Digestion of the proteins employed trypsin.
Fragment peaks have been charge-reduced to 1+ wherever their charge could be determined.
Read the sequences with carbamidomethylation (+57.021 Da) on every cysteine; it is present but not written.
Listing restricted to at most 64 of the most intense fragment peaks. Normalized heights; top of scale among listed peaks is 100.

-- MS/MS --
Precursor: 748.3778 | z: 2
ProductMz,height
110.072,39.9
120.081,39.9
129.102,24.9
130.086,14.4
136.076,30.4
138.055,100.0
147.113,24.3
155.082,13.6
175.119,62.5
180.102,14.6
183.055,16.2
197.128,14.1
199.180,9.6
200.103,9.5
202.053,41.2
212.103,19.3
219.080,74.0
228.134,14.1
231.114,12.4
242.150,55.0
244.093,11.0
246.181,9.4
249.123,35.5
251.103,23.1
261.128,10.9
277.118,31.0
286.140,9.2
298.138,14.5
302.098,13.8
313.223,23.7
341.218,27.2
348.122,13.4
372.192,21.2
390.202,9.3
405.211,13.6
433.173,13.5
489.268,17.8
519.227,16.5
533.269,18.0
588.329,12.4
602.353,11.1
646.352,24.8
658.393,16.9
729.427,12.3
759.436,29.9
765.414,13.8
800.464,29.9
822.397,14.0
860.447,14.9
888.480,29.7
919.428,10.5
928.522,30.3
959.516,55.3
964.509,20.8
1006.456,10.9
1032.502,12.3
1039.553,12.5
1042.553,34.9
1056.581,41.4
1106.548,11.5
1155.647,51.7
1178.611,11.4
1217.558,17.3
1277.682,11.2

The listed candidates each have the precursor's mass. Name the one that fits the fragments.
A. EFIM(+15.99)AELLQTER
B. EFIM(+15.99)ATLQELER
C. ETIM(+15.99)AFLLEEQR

Answer A: EFIM(+15.99)AELLQTER.

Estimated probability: 0.99
Labelled peaks:
175.119  y(1) +R
405.211  y(3) +TE
533.269  y(4) +Q
646.352  y(5) +L
759.436  y(6) +L
888.480  y(7) +E
959.516  y(8) +A
1106.548  y(9) +M(+15.99)
277.118  b(2) +EF
390.202  b(3) +I
1042.553  y(9)-CH4SO
372.192  b(3)-H2O
519.227  b(4)-H2O
249.123  a(2)
348.122  internal M(+15.99)AE
120.081  immonium F